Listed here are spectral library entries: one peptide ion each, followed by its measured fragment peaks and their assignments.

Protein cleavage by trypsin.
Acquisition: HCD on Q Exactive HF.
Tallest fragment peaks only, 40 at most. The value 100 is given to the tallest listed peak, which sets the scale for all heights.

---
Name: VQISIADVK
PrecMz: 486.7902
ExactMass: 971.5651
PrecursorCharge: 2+
peak_mz: [120.081, 129.102, 130.086, 131.080, 136.076, 143.118, 147.113, 157.133, 159.077, 169.134, 171.113, 173.128, 175.119, 183.112, 185.165, 187.144, 194.081, 197.128, 200.140, 201.123, 211.108, 213.160, 214.155, 215.138, 228.134, 244.166, 246.181, 272.169, 296.197, 300.156, 361.207, 387.187, 432.246, 500.273, 545.331, 610.318, 632.361, 722.396, 745.444, 856.482]
rel: [30, 69, 20, 8, 51, 16, 49, 8, 8, 6, 7, 20, 27, 8, 37, 30, 20, 13, 13, 25, 45, 10, 12, 8, 100, 9, 57, 8, 9, 11, 14, 14, 21, 9, 10, 8, 33, 6, 44, 10]
assignment: [null, "y1-H2O", "y1-NH3", null, null, null, "y1", null, null, null, null, "int IS-CO", null, "int IS-H2O", null, null, null, null, "a2", "int IS", "b2-NH3", null, null, null, "b2", null, "y2", null, null, "int IAD", "y3", "int SIAD", "y4", null, "y5", null, "y6", null, "y7", "y8-NH3"]
Confidence: 99%

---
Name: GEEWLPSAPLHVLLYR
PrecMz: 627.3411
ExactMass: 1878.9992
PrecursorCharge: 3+
peak_mz: [120.081, 129.102, 130.065, 136.076, 141.066, 157.097, 159.076, 159.092, 167.081, 175.119, 183.149, 185.092, 187.071, 197.128, 205.097, 211.144, 238.118, 256.129, 272.176, 288.135, 298.118, 310.213, 316.116, 318.181, 395.302, 423.297, 502.193, 514.305, 564.352, 633.372, 663.419, 743.406, 744.407, 800.479, 913.561, 1010.615, 1043.570, 1081.651, 1168.686, 1265.734]
rel: [56, 17, 19, 26, 33, 16, 60, 82, 37, 30, 62, 28, 93, 22, 14, 68, 41, 25, 27, 17, 17, 100, 49, 28, 24, 29, 17, 17, 33, 14, 40, 17, 24, 42, 15, 78, 14, 14, 28, 19]
assignment: [null, null, null, "Imm-Y", null, "int PS-CO", "a2", "Imm-W", "int PS-H2O", "y1", "int LP-CO", "int PS", "b2", null, null, "int LP", "int PSA-H2O", "int PSA", null, null, null, null, "b3", null, null, null, "b4", null, "y4", "y11++", "y5", null, null, "y6", "y7", "y8", null, "y9", "y10", "y11"]
Confidence: 99%

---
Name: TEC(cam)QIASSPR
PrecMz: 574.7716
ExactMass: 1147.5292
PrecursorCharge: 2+
peak_mz: [120.080, 129.102, 130.086, 133.043, 136.075, 140.070, 143.118, 145.097, 147.113, 159.076, 173.092, 175.119, 178.064, 187.071, 201.123, 203.102, 231.097, 245.077, 255.145, 272.172, 275.208, 288.119, 289.094, 316.114, 359.205, 417.282, 446.237, 517.273, 546.327, 630.358, 659.415, 660.414, 730.453, 731.449, 741.391, 758.417, 860.489, 918.446, 974.514, 975.516]
rel: [8, 48, 15, 40, 14, 12, 9, 100, 25, 9, 45, 16, 17, 8, 11, 53, 33, 12, 13, 10, 8, 16, 25, 11, 9, 10, 18, 60, 8, 39, 8, 9, 8, 15, 9, 25, 11, 39, 10, 32]
assignment: [null, null, null, "Imm-C(cam)", null, null, null, null, null, null, null, "y1", null, null, null, "a2", "b2", null, "y2-NH3", "y2", null, null, null, null, "y3", null, "y4", "y5", null, "y6", null, null, null, null, "y7-NH3", "y7", null, "y8", null, null]
Confidence: 99%